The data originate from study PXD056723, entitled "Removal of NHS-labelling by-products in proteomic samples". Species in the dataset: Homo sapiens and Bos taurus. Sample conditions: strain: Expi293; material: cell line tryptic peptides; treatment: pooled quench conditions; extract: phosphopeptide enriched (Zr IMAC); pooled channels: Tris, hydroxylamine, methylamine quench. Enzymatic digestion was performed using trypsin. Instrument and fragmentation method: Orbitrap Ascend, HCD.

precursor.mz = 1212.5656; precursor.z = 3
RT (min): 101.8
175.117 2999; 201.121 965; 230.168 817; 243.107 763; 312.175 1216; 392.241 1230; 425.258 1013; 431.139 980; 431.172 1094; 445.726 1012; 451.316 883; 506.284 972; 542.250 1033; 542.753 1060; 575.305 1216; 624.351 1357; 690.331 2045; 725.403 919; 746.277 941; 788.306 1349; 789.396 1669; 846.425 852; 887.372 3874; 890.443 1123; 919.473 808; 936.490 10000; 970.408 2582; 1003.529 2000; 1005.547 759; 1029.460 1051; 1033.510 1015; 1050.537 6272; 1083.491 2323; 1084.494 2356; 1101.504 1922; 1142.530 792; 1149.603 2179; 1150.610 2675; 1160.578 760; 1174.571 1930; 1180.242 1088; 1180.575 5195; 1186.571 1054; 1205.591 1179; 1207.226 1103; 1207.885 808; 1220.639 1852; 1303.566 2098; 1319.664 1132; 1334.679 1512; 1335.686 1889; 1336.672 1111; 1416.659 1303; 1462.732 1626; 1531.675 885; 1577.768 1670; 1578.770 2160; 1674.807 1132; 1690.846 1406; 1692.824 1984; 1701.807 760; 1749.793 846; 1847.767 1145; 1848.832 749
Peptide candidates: {"[TMTpro]-SNS[Phospho]DVTISDIDAEDVLDQNAVNPNTGAALHR": "firm, 98%"}
Modifications: a TMTpro tag on the N-terminus and phosphorylation on S3
Calculated monoisotopic mass: 3634.7073 Da
Mass error: -8.9 ppm
Backbone bonds with an ion: 21 of 30
Neutral mass: 3634.675 Da
Order taken from the database: S3-D4, T6-I7, S8-D9, A12-V15, P23-N24, G26-A28
Peaks accounted for:
175.117 2999 y1; 201.121 965 VT internal; 230.168 817 unassigned; 243.107 763 QN internal; 312.175 1216 y2; 392.241 1230 b1; 425.258 1013 y3; 431.139 980 DAED internal; 431.172 1094 SDID internal; 445.726 1012 unassigned; 451.316 883 unassigned; 506.284 972 b2; 542.250 1033 unassigned; 542.753 1060 unassigned; 575.305 1216 y11²⁺; 624.351 1357 y6; 690.331 2045 b4-H3PO4; 725.403 919 y7; 746.277 941 unassigned; 788.306 1349 b4; 789.396 1669 unassigned; 846.425 852 unassigned; 887.372 3874 b5; 890.443 1123 b6-H3PO4; 919.473 808 y9-NH3; 936.490 10000 y9; 970.408 2582 b6-H2O; 1003.529 2000 b7-H3PO4; 1005.547 759 unassigned; 1029.460 1051 unassigned; 1033.510 1015 y10-NH3; 1050.537 6272 y10; 1083.491 2323 b7-H2O; 1084.494 2356 b7-H2O 13C; 1101.504 1922 b7; 1142.530 792 unassigned; 1149.603 2179 y11; 1150.610 2675 y11 13C; 1160.578 760 unassigned; 1174.571 1930 unassigned; 1180.242 1088 unassigned; 1180.575 5195 unassigned; 1186.571 1054 unassigned; 1205.591 1179 b9-H3PO4; 1207.226 1103 unassigned; 1207.885 808 unassigned; 1220.639 1852 y12; 1303.566 2098 b9; 1319.664 1132 unassigned; 1334.679 1512 y13; 1335.686 1889 y13 13C; 1336.672 1111 unassigned; 1416.659 1303 b10; 1462.732 1626 y14; 1531.675 885 b11; 1577.768 1670 y15; 1578.770 2160 y15 13C; 1674.807 1132 unassigned; 1690.846 1406 y16; 1692.824 1984 unassigned; 1701.807 760 unassigned; 1749.793 846 unassigned; 1847.767 1145 unassigned; 1848.832 749 unassigned